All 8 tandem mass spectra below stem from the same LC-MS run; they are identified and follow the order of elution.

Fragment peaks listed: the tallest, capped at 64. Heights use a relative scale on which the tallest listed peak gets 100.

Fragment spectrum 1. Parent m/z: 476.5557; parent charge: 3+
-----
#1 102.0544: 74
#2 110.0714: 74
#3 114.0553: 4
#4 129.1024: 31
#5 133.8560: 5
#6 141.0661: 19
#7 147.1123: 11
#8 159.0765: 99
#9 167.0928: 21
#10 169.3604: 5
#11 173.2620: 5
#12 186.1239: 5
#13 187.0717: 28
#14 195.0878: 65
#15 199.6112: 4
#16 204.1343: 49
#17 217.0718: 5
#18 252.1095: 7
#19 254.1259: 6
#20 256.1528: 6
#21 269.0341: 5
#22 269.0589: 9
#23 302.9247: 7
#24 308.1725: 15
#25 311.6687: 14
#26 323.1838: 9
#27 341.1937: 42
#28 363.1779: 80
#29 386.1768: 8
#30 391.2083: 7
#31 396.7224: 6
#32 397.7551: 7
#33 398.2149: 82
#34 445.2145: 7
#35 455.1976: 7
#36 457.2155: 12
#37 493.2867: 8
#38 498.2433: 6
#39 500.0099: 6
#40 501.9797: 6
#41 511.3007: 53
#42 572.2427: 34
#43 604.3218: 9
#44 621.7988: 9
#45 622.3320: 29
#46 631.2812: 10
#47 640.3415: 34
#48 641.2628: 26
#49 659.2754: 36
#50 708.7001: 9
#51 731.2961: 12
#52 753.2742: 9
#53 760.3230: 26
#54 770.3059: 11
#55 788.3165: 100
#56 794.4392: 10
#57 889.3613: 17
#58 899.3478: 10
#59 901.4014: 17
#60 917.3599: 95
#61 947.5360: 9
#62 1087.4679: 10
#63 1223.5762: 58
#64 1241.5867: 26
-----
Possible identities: {"DANRDSEELGHGK": 0.99}
Modifications: none
Calculated monoisotopic mass: 1426.6437 Da
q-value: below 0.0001
Peak identities:
102.0544 → Imm-E
110.0714 → Imm-H
129.1024 → y1-H2O
147.1123 → y1
159.0765 → a2
167.0928 → int(GH-CO)
186.1239 → y2-H2O
187.0717 → b2
195.0878 → int(GH)
199.6112 → y4 2+
204.1343 → y2
252.1095 → int(GHG)
256.1528 → y5 2+
308.1725 → int(LGH)
311.6687 → y6-H2O 2+
323.1838 → y3-H2O
341.1937 → y3
386.1768 → int(NRD)
398.2149 → y4
457.2155 → b4
511.3007 → y5
572.2427 → b5
622.3320 → y6-H2O
631.2812 → a6
640.3415 → y6
641.2628 → b6-H2O
659.2754 → b6
760.3230 → a7
770.3059 → b7-H2O
788.3165 → b7
889.3613 → a8
899.3478 → b8-H2O
917.3599 → b8
1087.4679 → b10
1223.5762 → y11-H2O
1241.5867 → y11

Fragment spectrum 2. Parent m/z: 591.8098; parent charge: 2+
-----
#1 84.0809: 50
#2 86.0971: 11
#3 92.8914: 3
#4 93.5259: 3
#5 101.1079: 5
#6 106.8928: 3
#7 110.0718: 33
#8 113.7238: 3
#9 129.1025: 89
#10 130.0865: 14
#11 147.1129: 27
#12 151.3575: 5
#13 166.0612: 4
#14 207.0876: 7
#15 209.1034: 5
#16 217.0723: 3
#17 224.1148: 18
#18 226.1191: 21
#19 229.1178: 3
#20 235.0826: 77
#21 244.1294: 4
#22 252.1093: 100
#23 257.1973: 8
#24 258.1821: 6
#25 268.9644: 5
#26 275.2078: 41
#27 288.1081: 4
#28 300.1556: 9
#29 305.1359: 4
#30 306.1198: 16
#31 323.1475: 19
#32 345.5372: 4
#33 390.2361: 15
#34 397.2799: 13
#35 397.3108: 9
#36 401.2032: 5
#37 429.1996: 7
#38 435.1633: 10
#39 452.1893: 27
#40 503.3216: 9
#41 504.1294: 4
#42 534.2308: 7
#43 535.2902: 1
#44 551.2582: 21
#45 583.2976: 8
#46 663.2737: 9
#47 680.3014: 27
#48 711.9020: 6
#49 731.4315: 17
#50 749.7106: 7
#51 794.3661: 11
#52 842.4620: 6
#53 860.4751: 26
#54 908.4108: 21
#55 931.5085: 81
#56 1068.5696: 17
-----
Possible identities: {"NHAEVELDKK": 0.99}
Modifications: none
Calculated monoisotopic mass: 1181.6041 Da
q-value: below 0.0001
Peak identities:
84.0809 → Imm-K-NH3
86.0971 → Imm-L/I
101.1079 → Imm-K
110.0718 → Imm-H
129.1025 → y1-H2O
130.0865 → y1-NH3
147.1129 → y1
209.1034 → int(HA)
224.1148 → a2
229.1178 → int(EV)
235.0826 → b2-NH3
244.1294 → int(DK)
252.1093 → b2
257.1973 → y2-H2O
258.1821 → y2-NH3
275.2078 → y2
300.1556 → int(AEV)
305.1359 → b3-H2O
306.1198 → b3-NH3
323.1475 → b3
390.2361 → y3
429.1996 → int(AEVE)
435.1633 → b4-NH3
452.1893 → b4
503.3216 → y4
534.2308 → b5-NH3
551.2582 → b5
583.2976 → precursor-NH3 2+
663.2737 → b6-NH3
680.3014 → b6
731.4315 → y6
842.4620 → y7-H2O
860.4751 → y7
908.4108 → b8
931.5085 → y8
1068.5696 → y9

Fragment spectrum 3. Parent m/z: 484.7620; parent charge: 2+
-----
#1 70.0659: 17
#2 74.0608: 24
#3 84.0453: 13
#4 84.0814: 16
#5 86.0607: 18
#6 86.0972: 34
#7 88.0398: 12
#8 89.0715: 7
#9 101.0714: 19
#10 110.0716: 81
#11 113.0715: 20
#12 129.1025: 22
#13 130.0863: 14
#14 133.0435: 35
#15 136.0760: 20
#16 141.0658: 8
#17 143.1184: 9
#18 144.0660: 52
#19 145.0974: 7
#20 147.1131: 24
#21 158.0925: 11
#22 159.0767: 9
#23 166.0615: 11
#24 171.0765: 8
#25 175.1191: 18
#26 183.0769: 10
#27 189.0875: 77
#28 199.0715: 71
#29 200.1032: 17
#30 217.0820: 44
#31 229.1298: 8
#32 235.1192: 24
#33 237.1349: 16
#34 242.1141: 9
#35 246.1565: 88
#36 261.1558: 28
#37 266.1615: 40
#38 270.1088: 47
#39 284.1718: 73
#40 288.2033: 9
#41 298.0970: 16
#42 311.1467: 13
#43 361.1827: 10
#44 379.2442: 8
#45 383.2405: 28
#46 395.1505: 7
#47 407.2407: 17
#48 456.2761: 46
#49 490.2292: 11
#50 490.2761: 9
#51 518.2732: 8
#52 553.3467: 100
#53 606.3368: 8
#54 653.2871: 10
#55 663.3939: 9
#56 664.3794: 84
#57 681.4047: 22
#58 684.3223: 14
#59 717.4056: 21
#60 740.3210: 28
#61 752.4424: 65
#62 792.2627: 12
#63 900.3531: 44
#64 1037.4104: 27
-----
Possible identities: {"DTAQGIVHK": 0.99}
Modifications: none
Calculated monoisotopic mass: 967.5087 Da
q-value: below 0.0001
Peak identities:
74.0608 → Imm-T
84.0453 → Imm-Q-NH3
84.0814 → Imm-K-NH3
86.0972 → Imm-L/I
88.0398 → a1
101.0714 → Imm-Q
110.0716 → Imm-H
129.1025 → y1-H2O
130.0863 → y1-NH3
147.1131 → y1
189.0875 → a2
199.0715 → b2-H2O
200.1032 → int(AQ)
217.0820 → b2
237.1349 → int(VH)
266.1615 → y2-H2O
270.1088 → b3-H2O
284.1718 → y2
383.2405 → y3
407.2407 → int(GIVH)
553.3467 → y5
664.3794 → y6-NH3
681.4047 → y6
752.4424 → y7
Likely co-fragmented peptide: GTC(+57.02)PHC(+57.02)SYEDAR, 3+, precursor 484.86. Ions: b2 159.0767, y1 175.1191, y2 246.1565, y3 361.1827, y4 490.2292, y5 653.2871, y6 740.3210, y7 900.3531, y8 1037.4104

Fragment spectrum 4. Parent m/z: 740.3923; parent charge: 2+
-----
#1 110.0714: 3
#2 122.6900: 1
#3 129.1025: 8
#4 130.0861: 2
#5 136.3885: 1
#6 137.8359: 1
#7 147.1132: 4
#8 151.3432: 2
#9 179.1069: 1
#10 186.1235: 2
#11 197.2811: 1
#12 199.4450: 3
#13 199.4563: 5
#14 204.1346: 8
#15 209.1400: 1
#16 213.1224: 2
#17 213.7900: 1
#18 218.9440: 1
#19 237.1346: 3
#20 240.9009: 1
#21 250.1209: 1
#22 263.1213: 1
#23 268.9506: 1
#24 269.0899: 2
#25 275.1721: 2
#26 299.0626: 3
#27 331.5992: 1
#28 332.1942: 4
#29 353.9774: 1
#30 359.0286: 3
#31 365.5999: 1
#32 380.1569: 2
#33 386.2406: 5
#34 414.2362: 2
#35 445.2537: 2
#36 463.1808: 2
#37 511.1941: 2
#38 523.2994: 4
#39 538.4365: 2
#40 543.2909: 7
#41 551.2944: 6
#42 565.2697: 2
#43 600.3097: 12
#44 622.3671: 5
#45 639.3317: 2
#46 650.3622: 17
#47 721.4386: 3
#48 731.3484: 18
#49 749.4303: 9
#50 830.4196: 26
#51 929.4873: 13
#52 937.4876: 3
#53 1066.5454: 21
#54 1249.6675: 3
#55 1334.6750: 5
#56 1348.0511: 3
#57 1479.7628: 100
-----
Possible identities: {"KGEVHVVMGPNGAGK": 0.99}
Modifications: none
Calculated monoisotopic mass: 1478.7664 Da
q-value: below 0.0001
Peak identities:
110.0714 → Imm-H
129.1025 → y1-H2O
130.0861 → y1-NH3
147.1132 → y1
186.1235 → b2
204.1346 → y2
209.1400 → int(VH-CO)
237.1346 → int(VH)
275.1721 → y3
332.1942 → y4
386.2406 → a4
414.2362 → b4
523.2994 → a5
543.2909 → y6
551.2944 → b5
600.3097 → y7
622.3671 → a6
650.3622 → b6
721.4386 → a7
731.3484 → y8
749.4303 → b7
830.4196 → y9
929.4873 → y10
937.4876 → b9
1066.5454 → y11

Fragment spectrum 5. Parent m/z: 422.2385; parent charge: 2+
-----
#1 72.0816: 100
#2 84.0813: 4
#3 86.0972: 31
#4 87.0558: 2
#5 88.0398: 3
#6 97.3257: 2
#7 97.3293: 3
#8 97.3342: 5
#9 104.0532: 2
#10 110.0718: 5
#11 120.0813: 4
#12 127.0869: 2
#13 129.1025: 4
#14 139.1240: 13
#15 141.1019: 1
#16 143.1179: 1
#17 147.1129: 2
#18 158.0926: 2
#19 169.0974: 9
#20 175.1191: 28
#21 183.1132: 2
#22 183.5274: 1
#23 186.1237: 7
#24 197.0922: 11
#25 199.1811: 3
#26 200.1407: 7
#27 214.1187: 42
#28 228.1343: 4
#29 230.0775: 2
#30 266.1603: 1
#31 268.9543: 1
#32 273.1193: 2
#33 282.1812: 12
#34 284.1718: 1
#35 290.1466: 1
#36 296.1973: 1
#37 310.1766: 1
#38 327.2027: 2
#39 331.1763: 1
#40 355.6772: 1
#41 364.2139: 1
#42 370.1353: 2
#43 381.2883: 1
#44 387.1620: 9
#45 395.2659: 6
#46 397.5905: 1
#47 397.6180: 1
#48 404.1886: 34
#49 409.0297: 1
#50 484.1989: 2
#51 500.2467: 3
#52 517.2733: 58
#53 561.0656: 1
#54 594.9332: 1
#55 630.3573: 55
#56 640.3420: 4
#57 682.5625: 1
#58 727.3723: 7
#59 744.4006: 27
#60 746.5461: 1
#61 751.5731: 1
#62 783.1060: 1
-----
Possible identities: {"VNIINDR": 0.99}
Modifications: none
Calculated monoisotopic mass: 842.4610 Da
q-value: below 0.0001
Peak identities:
72.0816 → Imm-V
86.0972 → Imm-L/I
87.0558 → Imm-N
88.0398 → Imm-D
158.0926 → y1-NH3
175.1191 → y1
186.1237 → a2
197.0922 → b2-NH3
200.1407 → int(NI-CO)
214.1187 → b2
228.1343 → int(NI)
230.0775 → int(ND)
273.1193 → y2-NH3
290.1466 → y2
310.1766 → b3-NH3
327.2027 → b3
387.1620 → y3-NH3
404.1886 → y3
500.2467 → y4-NH3
517.2733 → y4
630.3573 → y5
727.3723 → y6-NH3
744.4006 → y6

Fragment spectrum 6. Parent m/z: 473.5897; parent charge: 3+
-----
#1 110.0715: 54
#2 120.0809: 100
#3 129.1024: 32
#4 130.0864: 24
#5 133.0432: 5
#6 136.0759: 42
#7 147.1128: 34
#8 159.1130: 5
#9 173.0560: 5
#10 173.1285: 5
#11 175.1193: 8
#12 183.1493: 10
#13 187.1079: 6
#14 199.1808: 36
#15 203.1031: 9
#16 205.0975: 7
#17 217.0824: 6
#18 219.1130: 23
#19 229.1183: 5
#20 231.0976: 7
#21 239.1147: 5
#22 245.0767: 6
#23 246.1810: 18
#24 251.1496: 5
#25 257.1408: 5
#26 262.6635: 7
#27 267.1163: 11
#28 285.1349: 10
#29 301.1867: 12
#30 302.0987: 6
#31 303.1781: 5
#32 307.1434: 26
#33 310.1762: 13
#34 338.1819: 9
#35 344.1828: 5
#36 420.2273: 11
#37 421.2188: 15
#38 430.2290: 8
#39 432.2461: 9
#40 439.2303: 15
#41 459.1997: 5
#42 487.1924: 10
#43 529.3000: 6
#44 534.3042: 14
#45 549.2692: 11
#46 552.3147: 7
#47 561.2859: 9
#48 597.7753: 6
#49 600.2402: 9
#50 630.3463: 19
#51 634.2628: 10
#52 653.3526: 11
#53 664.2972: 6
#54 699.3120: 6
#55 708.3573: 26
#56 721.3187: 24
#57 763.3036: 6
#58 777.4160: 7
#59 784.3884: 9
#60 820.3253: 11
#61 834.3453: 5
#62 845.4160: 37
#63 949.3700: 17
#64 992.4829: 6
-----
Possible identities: {"VSVSPTAFTVEGPK": 0.99}
Modifications: none
Calculated monoisotopic mass: 1417.7453 Da
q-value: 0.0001
Peak identities:
120.0809 → Imm-F
129.1024 → y1-H2O
130.0864 → y1-NH3
147.1128 → y1
159.1130 → a2
187.1079 → b2
301.1867 → y3
430.2290 → y4
529.3000 → y5
630.3463 → y6
777.4160 → y7
Likely co-fragmented peptide: SLHTLFGDELC(+57.02)K, 3+, precursor 473.90. Ions: y2 307.1434, b3 338.1819, y3 420.2273, b4 439.2303, y4 549.2692, b5 552.3147, y5 664.2972, y6 721.3187

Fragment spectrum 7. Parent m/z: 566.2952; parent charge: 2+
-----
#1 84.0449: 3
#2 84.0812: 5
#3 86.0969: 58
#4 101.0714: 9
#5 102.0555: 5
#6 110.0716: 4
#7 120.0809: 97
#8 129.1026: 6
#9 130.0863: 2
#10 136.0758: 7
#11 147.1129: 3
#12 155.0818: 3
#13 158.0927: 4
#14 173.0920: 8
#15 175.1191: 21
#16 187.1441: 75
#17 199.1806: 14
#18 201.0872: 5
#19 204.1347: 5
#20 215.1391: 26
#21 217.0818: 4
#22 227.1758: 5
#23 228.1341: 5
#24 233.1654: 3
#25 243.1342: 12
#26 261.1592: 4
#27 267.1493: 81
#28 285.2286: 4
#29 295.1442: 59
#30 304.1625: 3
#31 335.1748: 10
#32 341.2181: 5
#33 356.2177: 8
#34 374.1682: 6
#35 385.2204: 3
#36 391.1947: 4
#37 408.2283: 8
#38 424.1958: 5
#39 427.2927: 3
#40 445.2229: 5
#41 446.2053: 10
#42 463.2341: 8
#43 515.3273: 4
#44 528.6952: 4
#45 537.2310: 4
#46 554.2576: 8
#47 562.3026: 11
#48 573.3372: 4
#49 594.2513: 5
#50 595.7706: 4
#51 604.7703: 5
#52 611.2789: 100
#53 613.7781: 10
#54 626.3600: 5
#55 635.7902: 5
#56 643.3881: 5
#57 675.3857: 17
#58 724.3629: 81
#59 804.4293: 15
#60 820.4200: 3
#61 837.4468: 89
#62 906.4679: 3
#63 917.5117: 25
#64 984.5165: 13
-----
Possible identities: {"FFLIGYSER": 0.99}
Modifications: none
Calculated monoisotopic mass: 1130.5760 Da
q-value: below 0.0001
Peak identities:
84.0449 → Imm-E-H2O
86.0969 → Imm-L/I
102.0555 → Imm-E
120.0809 → Imm-F
136.0758 → Imm-Y
158.0927 → y1-NH3
175.1191 → y1
199.1806 → int(LI-CO)
217.0818 → int(SE)
227.1758 → int(LI)
233.1654 → int(FL-CO)
261.1592 → int(FL)
267.1493 → a2
295.1442 → b2
304.1625 → y2
374.1682 → y3-NH3
391.1947 → y3
408.2283 → b3
537.2310 → y4-NH3
554.2576 → y4
594.2513 → y5-NH3
611.2789 → y5
724.3629 → y6
820.4200 → y7-NH3
837.4468 → y7
984.5165 → y8
Likely co-fragmented peptide: TILELVQMGK, 2+, precursor 566.33. Ions: y1 147.1129, y2 204.1347, b2 215.1391, y3 335.1748, y4 463.2341, y5 562.3026, y6 675.3857, y7 804.4293, y8 917.5117

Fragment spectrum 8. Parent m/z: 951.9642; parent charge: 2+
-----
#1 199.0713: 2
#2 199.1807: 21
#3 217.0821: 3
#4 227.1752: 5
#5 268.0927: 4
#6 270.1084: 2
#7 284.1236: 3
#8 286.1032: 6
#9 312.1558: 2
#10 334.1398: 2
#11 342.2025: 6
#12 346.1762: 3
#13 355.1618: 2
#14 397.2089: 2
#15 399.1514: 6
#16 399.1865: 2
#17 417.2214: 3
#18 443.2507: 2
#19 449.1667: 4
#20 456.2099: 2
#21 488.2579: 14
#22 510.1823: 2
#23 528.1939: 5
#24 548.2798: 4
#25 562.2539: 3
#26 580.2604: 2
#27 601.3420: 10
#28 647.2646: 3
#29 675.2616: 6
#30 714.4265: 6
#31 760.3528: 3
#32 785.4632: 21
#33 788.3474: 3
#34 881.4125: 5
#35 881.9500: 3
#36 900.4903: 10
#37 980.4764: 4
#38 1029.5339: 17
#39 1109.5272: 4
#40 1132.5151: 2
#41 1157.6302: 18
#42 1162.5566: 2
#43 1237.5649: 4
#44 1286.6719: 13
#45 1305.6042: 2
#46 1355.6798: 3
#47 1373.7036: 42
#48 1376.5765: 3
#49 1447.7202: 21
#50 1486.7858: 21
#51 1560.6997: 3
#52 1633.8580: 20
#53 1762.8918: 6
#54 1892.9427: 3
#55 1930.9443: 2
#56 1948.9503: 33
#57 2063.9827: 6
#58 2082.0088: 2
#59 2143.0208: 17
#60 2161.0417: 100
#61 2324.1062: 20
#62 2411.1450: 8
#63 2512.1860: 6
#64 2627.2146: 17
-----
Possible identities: {"APADTPLQEVFADSQASR": 0.90}
Modifications: none
Calculated monoisotopic mass: 1901.9119 Da
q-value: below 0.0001
Peak identities:
355.1618 → b4
456.2099 → b5
548.2798 → y5
881.4125 → y8
980.4764 → y9
1109.5272 → y10
1447.7202 → y13
Likely co-fragmented peptide: LIDTSYPDGEEFLSEKEDALIANQR, 3+, precursor 951.80. Ions: b2 227.1752, b3 342.2025, y3 417.2214, b4 443.2507, y4 488.2579, y5 601.3420, y6 714.4265, y7 785.4632, y8 900.4903, y9 1029.5339, y10 1157.6302, y11 1286.6719, y12 1373.7036, y13 1486.7858, y14 1633.8580, y15 1762.8918, y18 2063.9827, y19 2161.0417, y20 2324.1062, y21 2411.1450, y22 2512.1860, y23 2627.2146

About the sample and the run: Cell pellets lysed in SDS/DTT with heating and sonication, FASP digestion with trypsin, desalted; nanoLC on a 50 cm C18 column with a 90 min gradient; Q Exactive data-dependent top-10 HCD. Sample conditions: organism: Treponema phagedenis; material: cell pellet. Enzyme: trypsin. Acquisition instrument: Q Exactive.